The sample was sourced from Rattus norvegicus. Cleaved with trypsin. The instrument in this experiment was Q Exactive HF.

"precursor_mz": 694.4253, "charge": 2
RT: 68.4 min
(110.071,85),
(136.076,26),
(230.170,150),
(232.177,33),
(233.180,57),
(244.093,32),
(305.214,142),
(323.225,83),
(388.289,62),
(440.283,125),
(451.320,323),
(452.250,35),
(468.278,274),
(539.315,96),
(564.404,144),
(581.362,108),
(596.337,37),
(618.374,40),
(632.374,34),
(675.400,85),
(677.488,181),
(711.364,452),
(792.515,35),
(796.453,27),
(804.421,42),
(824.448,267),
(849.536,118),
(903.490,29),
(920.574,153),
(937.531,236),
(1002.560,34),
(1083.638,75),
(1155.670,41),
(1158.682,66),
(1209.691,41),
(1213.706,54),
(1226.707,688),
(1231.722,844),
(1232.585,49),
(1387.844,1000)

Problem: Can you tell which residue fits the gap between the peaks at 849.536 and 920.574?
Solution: The gap is 71.038, which matches alanine (A), residue mass 71.037.

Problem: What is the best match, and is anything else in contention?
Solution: [+304.2071]-YAGDIIK[+304.2071] (99%)

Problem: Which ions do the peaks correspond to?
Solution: precursor = 1387.844 | b4 = 711.364 | y1 = 451.320 | b1 = 468.278 | b5 = 824.448 | b6 = 937.531 | y3 = 677.488 | y6 = 920.574 | y2 = 564.404 | cleaved tag = 305.214 | a1 = 440.283 | y5 = 849.536 | b2 = 539.315 | b3 = 596.337 | y4 = 792.515 | int. AGD = 244.093 | a5 = 796.453 | imm. Y = 136.076